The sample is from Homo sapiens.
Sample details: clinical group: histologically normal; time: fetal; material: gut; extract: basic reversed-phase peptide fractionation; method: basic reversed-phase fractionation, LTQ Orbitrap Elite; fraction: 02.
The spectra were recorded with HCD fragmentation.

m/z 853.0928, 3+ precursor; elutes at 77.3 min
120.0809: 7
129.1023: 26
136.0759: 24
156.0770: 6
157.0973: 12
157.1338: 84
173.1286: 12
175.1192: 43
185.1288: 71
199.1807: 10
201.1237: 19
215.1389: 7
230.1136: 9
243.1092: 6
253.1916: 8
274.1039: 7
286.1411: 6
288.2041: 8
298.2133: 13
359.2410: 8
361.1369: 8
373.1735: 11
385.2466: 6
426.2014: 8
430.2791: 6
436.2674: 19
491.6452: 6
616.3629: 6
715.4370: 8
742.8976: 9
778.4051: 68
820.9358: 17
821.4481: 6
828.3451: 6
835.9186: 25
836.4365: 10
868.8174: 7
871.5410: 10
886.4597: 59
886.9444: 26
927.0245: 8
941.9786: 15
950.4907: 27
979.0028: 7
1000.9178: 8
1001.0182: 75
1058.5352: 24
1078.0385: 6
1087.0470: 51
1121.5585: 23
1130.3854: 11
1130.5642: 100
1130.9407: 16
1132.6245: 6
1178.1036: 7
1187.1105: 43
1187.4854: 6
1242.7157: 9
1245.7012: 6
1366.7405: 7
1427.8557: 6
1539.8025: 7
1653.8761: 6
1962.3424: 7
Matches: {"ALLSGDTQTDATSFYDRVWAAIR": "99%"}
Calculated mass: 2556.2609 Da
Explained intensity: 36%
Protein match: Glucosidase 2 subunit beta (PRKCSH, P14314)
Position in protein: 255-277
Neutral mass: 2556.257 Da
Labelled peaks:
157.1338	a_2
185.1288	b_2
778.4051	y_13(2+)
175.1192	y_1
835.9186	y_14(2+)
136.0759	imm Y
436.2674	y_7(2+)
298.2133	b_3
373.1735	internal LSGD
742.8976	y_12(2+)
288.2041	y_2
361.1369	internal SGDT
359.2410	y_3
715.4370	y_6
274.1039	internal GDT
120.0809	imm F
385.2466	b_4
616.3629	y_5
430.2791	y_4